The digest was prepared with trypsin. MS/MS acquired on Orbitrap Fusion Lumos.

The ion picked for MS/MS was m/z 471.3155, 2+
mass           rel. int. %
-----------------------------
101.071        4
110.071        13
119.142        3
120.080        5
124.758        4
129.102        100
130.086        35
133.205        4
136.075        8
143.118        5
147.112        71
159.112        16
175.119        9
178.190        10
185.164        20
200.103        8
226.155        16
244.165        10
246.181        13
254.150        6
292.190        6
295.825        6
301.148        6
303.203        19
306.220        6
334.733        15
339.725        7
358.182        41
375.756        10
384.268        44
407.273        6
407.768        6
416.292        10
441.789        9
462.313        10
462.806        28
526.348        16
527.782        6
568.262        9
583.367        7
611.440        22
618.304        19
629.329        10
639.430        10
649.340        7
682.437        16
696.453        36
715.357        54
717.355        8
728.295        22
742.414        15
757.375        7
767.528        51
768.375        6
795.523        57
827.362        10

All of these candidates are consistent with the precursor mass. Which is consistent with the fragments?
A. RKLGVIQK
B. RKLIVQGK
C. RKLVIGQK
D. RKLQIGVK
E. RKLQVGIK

D
b and y ions matched in the spectrum: 3 for A, 2 for B, 2 for C, 8 for D and 5 for E.

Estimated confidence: fairly high
Ions assigned: [(129.102, "y1-H2O"), (147.112, "y1"), (795.523, "b7"), (767.528, "a7"), (696.453, "b6"), (130.086, "y1-NH3"), (462.806, "precursor-NH3^2+"), (611.440, "a5"), (303.203, "y3"), (526.348, "b4"), (246.181, "y2"), (462.313, "precursor-H2O^2+"), (639.430, "b5"), (416.292, "y4"), (339.725, "b6-H2O^2+"), (101.071, "immonium Q")]